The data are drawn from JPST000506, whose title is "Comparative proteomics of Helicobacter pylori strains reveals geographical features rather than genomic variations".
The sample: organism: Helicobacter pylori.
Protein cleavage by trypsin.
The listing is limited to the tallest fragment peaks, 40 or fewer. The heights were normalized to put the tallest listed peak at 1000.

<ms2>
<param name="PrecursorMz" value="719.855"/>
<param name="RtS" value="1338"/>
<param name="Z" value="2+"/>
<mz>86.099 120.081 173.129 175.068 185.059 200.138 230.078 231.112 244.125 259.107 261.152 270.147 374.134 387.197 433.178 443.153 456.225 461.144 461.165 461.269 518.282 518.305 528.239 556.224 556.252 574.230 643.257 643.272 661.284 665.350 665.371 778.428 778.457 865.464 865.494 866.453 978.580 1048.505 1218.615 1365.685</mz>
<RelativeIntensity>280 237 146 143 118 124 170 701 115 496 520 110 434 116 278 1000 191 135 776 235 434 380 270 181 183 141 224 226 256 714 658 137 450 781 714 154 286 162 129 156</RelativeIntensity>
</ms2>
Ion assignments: 261.152 [y2] | 461.269 [y4] | 665.371 [y6] | 778.457 [y7] | 865.464 [y8] | 978.580 [y9] | 259.107 [b2] | 374.134 [b3] | 461.165 [b4] | 661.284 [b6] | 244.125 [y2-NH3] | 443.153 [b4-H2O] | 643.272 [b6-H2O] | 231.112 [a2] | 120.081 [F immonium]
ID: [Gln->pyro-Glu]-QFDSLSLFGSINK
Est. probability: 0.99
Runners-up: none
Chemical formula: C66H99N15O21
Theoretical neutral mass: 1437.7140 Da
Backbone bonds with an ion: 8 of 12
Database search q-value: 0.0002